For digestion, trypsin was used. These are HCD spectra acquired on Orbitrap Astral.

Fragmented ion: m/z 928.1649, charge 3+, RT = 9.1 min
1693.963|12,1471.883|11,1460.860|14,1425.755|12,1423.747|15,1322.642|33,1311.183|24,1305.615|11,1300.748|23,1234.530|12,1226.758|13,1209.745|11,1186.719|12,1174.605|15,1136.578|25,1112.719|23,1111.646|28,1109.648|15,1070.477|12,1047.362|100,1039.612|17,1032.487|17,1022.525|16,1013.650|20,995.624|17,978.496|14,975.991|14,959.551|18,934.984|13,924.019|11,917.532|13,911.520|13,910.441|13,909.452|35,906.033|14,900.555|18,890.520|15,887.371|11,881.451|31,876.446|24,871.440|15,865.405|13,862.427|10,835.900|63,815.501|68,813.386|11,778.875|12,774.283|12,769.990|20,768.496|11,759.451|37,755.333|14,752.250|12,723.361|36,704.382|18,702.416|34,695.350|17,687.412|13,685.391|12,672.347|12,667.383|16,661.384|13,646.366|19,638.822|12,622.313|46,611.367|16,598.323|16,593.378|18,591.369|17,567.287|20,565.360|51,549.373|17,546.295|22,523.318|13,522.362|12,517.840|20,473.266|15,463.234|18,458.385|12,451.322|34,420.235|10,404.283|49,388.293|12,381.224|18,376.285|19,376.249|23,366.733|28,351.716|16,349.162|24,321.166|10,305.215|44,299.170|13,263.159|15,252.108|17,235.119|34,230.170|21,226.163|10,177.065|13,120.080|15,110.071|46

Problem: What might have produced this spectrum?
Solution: (tmtpro)-AMDTWLNADPHNVVVLHNK(tmtpro)
Estimated probability: 0.99

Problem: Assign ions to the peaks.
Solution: 110.071 (Imm-H) | 226.163 (y1++) | 299.170 (int. LNA) | 305.215 (intact tag) | 349.162 (int. PHN) | 351.716 (y3++) | 376.249 (b1) | 451.322 (y1) | 565.360 (y2) | 622.313 (b3) | 646.366 (int. PHNVVV) | 685.391 (y3-NH3) | 702.416 (y3) | 723.361 (b4) | 778.875 (b11++) | 815.501 (y4) | 835.900 (b12++) | 876.446 (b13-H2O++) | 881.451 (a5) | 909.452 (b5) | 934.984 (b14++) | 975.991 (b15-NH3++) | 1013.650 (y6) | 1022.525 (b6) | 1112.719 (y7) | 1136.578 (b7) | 1209.745 (y8-NH3) | 1226.758 (y8) | 1305.615 (b9-NH3) | 1322.642 (b9) | 1460.860 (y10)

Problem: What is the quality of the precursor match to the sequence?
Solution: Theoretical m/z = 928.1700, thus error = -5.5 ppm.

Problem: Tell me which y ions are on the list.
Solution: y1, y2, y3, y4, y6, y7, y8 and y10.